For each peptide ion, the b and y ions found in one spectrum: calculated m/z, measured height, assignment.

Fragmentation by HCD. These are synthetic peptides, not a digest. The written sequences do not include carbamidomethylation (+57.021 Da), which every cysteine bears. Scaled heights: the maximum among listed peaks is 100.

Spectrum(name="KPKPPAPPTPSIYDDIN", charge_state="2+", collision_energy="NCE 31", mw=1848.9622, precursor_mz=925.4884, peaks=[(133.061,13,"y1"),(226.155,60,"b2"),(246.145,14,"y2"),(354.250,20,"b3"),(457.777,6,"b9++"),(549.819,13,"b11++"),(606.361,22,"b12++"),(619.393,55,"b6"),(687.893,12,"b13++"),(716.445,4,"b7"),(745.406,22,"b14++"),(802.920,100,"b15++"),(859.462,64,"b16++"),(861.441,7,"y16++"),(914.546,35,"b9"),(936.431,9,"y8"),(1098.631,6,"b11"),(1211.715,28,"b12"),(1231.584,24,"y11"),(1374.778,12,"b13"),(1489.805,8,"b14"),(1496.727,8,"y14"),(1604.832,20,"b15"),(1624.822,4,"y15")])

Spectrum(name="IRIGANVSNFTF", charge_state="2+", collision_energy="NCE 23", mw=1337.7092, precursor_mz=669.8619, peaks=[(166.086,17,"y1"),(267.134,63,"y2"),(270.192,7,"b2"),(362.727,3,"b7++"),(383.277,2,"b3"),(406.243,2,"b8++"),(414.202,11,"y3"),(440.298,1,"b4"),(463.264,13,"b9++"),(511.335,4,"b5"),(536.799,60,"b10++"),(587.322,100,"b11++"),(615.277,7,"y5"),(625.378,8,"b6"),(714.346,1,"y6"),(724.446,31,"b7"),(811.478,18,"b8"),(828.389,1,"y7"),(899.426,1,"y8"),(925.521,43,"b9"),(956.447,1,"y9"),(1069.531,5,"y10"),(1072.590,67,"b10"),(1173.637,13,"b11"),(1225.632,1,"y11")])

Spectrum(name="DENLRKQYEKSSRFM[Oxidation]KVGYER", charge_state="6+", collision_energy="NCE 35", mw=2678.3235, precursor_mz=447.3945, peaks=[(175.119,51,"y1"),(234.116,5,"y3++"),(245.077,8,"b2"),(262.627,2,"y4++"),(300.153,2,"y7+++"),(304.162,36,"y2"),(312.161,4,"y5++"),(376.208,8,"y6++"),(401.210,2,"y9+++"),(430.220,11,"y10+++"),(442.733,2,"b7++"),(449.726,9,"y7++"),(459.231,19,"y11+++"),(467.225,24,"y3"),(501.929,12,"y12+++"),(524.246,100,"y4"),(544.944,3,"y13+++"),(599.298,8,"y14+++"),(601.311,3,"y9++"),(623.315,16,"y5"),(644.827,3,"y10++"),(688.343,16,"y11++"),(751.410,3,"y6"),(752.390,7,"y12++")])

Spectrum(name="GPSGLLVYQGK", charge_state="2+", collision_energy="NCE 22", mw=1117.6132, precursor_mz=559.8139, peaks=[(147.113,6,"y1"),(155.081,23,"b2"),(204.134,17,"y2"),(242.114,22,"b3"),(299.135,9,"b4"),(332.193,13,"y3"),(410.750,2,"y7++"),(412.219,49,"b5"),(482.777,4,"y9++"),(495.256,60,"y4"),(525.303,36,"b6"),(531.303,18,"y10++"),(594.325,70,"y5"),(624.372,31,"b7"),(707.409,100,"y6"),(787.435,9,"b8"),(820.493,17,"y7"),(877.514,32,"y8"),(915.493,11,"b9"),(964.546,46,"y9"),(972.515,2,"b10")])

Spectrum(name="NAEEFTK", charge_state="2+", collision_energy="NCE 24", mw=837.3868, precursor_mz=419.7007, peaks=[(147.113,65,"y1"),(186.087,54,"b2"),(248.160,39,"y2"),(315.130,11,"b3"),(362.679,12,"y6++"),(395.229,33,"y3"),(524.271,50,"y4"),(653.314,100,"y5"),(692.289,18,"b6"),(724.351,47,"y6")])

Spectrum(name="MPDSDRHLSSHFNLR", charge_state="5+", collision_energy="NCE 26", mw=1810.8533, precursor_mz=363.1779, peaks=[(175.119,12,"y1"),(275.161,4,"y4++"),(288.203,12,"y2"),(343.690,24,"y5++"),(370.865,2,"y9+++"),(387.206,8,"y6++"),(402.246,43,"y3"),(422.899,7,"y10+++"),(430.722,15,"y7++"),(461.241,2,"y11+++"),(487.264,6,"y8++"),(490.252,36,"y12+++"),(528.594,100,"y13+++"),(549.314,70,"y4"),(555.794,2,"y9++"),(686.373,11,"y5"),(773.405,10,"y6"),(860.437,15,"y7"),(973.521,1,"y8")])

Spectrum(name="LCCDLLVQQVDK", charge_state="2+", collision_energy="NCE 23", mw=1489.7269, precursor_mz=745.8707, peaks=[(147.113,7,"y1"),(262.140,18,"y2"),(274.122,68,"b2"),(361.208,13,"y3"),(434.153,13,"b3"),(489.267,21,"y4"),(549.180,22,"b4"),(609.313,13,"y10++"),(617.325,57,"y5"),(662.264,28,"b5"),(689.329,51,"y11++"),(716.394,60,"y6"),(775.348,25,"b6"),(829.478,45,"y7"),(874.416,24,"b7"),(942.562,18,"y8"),(1002.475,7,"b8"),(1057.589,28,"y9"),(1130.533,6,"b9"),(1217.620,100,"y10"),(1229.602,9,"b10"),(1344.629,3,"b11"),(1377.650,3,"y11")])

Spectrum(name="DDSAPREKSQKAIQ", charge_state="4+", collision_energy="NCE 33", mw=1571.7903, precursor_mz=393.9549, peaks=[(147.076,100,"y1"),(231.061,26,"b2"),(260.160,13,"y2"),(395.563,66,"y10+++"),(419.242,28,"y11+++"),(448.253,34,"y12+++"),(459.293,6,"y4"),(486.595,14,"y13+++"),(592.841,94,"y10++"),(628.359,16,"y11++"),(674.383,10,"y6")])

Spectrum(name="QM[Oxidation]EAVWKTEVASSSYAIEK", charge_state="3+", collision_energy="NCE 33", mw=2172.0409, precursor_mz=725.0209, peaks=[(147.113,53,"y1"),(276.101,12,"b2"),(276.155,39,"y2"),(389.239,24,"y3"),(460.277,31,"y4"),(623.340,21,"y5"),(706.867,23,"y13++"),(710.372,28,"y6"),(797.404,36,"y7"),(884.436,83,"y8"),(884.959,7,"y16++"),(949.481,12,"y17++"),(955.473,100,"y9"),(1054.542,43,"y10"),(1183.584,10,"y11"),(1284.632,31,"y12")])

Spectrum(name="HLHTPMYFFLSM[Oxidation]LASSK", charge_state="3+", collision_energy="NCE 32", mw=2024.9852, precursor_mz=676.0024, peaks=[(147.113,100,"y1"),(234.145,24,"y2"),(251.150,25,"b2"),(321.177,68,"y3"),(392.214,56,"y4"),(426.728,32,"y8++"),(440.710,55,"b7++"),(489.257,41,"b4"),(505.298,41,"y5"),(514.245,51,"b8++"),(717.350,26,"b6"),(739.365,67,"y7"),(852.450,38,"y8"),(880.413,41,"b7"),(999.518,56,"y9"),(1146.586,27,"y10")])